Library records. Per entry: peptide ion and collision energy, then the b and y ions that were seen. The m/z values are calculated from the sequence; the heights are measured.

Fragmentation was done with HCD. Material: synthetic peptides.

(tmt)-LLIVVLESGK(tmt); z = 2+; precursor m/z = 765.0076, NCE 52
343.254	100	b1+
376.276	8	y1+
433.297	7	y2+
456.338	83	b2+
520.329	10	y3+
569.422	36	b3+
649.372	4	y4+
668.491	13	b4+
762.456	3	y5+
767.559	4	b5+
861.524	2	y6+

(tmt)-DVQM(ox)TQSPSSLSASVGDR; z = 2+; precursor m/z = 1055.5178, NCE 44
175.119	45	y1+
290.146	2	y2+
345.197	100	b1+
347.167	5	y3+
444.266	35	b2+
446.236	7	y4+
533.268	7	y5+
572.324	33	b3+
604.305	7	y6+
691.337	6	y7+
719.360	3	b4+
804.421	5	y8+
820.407	2	b5+
891.453	6	y9+
948.466	1	b6+
978.485	2	y10+
1075.538	15	y11+
1162.570	5	y12+
1290.628	8	y13+
1391.676	5	y14+

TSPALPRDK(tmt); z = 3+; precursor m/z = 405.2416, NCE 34
189.087	14	b2+
372.732	27	y4++
376.276	19	y1+
429.274	34	y5++
464.793	100	y6++
491.303	9	y2+
513.319	73	y7++
556.835	5	y8++
744.457	3	y4+
928.578	1	y6+

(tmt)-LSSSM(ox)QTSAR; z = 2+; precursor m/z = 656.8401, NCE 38
175.119	100	y1+
246.156	14	y2+
333.188	28	y3+
343.254	97	b1+
430.286	35	b2+
434.236	9	y4+
442.201	13	y8++
517.318	20	b3+
562.294	9	y5+
604.350	38	b4+
751.386	23	b5+
879.444	11	b6+
970.426	19	y9+